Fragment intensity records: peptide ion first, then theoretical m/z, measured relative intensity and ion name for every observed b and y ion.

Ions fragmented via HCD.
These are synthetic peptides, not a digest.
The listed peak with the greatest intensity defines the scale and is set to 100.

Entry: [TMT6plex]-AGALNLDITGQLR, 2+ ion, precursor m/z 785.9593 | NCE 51
175.12 81 y1
288.20 9 y2
301.21 36 b1
358.23 88 b2
416.26 2 y3
429.27 100 b3
473.28 7 y4
542.35 41 b4
574.33 3 y5
656.39 36 b5
687.41 12 y6
769.48 3 b6
802.44 1 y7
884.50 15 b7

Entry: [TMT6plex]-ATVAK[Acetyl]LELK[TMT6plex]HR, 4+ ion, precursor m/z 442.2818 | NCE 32
175.12 7 y1
301.21 6 b1
312.18 2 y2
335.22 4 y3(2+)
342.22 3 y6(3+)
371.74 2 b5(2+)
391.76 15 y4(2+)
398.92 6 y7(3+)
402.26 35 b2
422.60 4 y8(3+)
456.28 44 y5(2+)
501.32 29 b3
512.83 100 y6(2+)
572.36 16 b4
597.88 45 y7(2+)
633.40 39 y8(2+)
742.47 10 b5

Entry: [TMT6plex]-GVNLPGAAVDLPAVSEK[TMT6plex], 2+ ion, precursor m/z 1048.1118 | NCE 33
287.19 10 b1
376.28 30 y1
386.26 21 b2
500.30 70 b3
505.32 11 y2
592.35 32 y3
613.39 100 b4
691.42 8 y4
710.44 3 b5
741.92 5 y13(2+)
762.46 2 y5
767.46 5 b6
798.46 1 y14(2+)
838.50 11 b7
859.51 44 y6
909.54 10 b8
972.59 29 y7
1008.60 8 b9
1087.62 10 y8
1123.63 22 b10
1186.69 5 y9
1236.71 10 b11
1257.73 5 y10
1328.76 2 y11
1385.78 2 y12
1404.80 1 b13
1482.84 21 y13
1503.87 2 b14